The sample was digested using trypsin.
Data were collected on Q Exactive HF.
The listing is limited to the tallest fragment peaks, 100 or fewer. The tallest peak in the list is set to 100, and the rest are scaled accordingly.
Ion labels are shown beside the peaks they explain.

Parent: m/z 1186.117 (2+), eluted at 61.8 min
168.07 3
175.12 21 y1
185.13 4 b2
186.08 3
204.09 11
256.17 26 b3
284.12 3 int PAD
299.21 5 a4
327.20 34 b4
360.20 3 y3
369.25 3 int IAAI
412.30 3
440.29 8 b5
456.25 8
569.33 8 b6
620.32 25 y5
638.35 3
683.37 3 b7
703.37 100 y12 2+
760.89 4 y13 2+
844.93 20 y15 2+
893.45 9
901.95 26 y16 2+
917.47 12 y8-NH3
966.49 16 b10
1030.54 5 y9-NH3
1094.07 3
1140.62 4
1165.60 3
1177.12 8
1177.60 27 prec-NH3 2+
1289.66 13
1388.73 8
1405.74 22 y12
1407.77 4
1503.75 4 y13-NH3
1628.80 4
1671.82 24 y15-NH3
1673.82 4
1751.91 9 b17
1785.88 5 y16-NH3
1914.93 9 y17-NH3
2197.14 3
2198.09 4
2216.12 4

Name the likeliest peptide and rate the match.
1. AIAAIENPADVC[Carbamidomethyl]VISARPYGQR [0.99]

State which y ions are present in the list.
y1, y3, y5, y12, y13, y15 and y16.

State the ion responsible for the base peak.
For m/z 703.37, the assignment is y12 2+: the last 12 residues (VCVISARPYGQR), charge 2+.

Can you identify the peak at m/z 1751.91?
What appears at m/z 1751.91 is b17, namely the first 17 residues (AIAAIENPADVCVISAR), charge 1+.